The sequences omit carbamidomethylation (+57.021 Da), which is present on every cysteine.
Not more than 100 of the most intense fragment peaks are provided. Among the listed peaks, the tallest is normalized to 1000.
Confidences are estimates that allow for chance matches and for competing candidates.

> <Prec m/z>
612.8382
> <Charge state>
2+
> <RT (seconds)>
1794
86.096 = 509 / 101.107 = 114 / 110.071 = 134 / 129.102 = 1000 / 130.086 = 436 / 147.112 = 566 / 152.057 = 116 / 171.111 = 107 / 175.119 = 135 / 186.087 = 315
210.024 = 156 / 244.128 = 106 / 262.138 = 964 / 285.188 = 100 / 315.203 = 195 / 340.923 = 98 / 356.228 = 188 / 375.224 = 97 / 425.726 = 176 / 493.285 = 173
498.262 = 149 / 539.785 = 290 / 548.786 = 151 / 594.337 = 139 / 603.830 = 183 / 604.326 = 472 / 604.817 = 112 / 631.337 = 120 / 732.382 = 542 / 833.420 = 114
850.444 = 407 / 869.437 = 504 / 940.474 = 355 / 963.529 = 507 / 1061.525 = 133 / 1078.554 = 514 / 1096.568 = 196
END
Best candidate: KGVAHTAANIDK
Conf.: secure, 99%
Mods: none
Precursor error: -0.3 ppm
Share of listed intensity explained: 91%
Protein match: Polyphosphate glucokinase (RAM_13220, A0A9R0NUY5)
Species: Amycolatopsis mediterranei
Precursor neutral mass: 1223.662 Da
Matched peaks: y1 147.112, y2 262.138, y3 375.224, y6 631.337, y7 732.382, y8 869.437, y9 940.474, y11 1096.568, y11 2+ 548.786, b3 285.188, b4 356.228, b5 493.285, b6 594.337, b9 850.444, b9 2+ 425.726, b10 963.529, b11 1078.554, b11 2+ 539.785, y1-H2O 129.102, y1-NH3 130.086, y2-H2O 244.128, b9-NH3 833.420, b11-NH3 1061.525, a1 101.107, prec-H2O 2+ 603.830, prec-NH3 2+ 604.326, VA internal 171.111, AN internal 186.087, imm(L/I) 86.096, imm(H) 110.071

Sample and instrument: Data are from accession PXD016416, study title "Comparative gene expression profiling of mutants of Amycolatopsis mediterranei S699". The sample analysed here came from Amycolatopsis mediterranei S699. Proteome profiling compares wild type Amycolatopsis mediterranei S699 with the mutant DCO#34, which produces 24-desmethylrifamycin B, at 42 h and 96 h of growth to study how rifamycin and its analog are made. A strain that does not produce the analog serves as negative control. Experimental condition: material: cells. Proteins were digested with trypsin. Run on Q Exactive.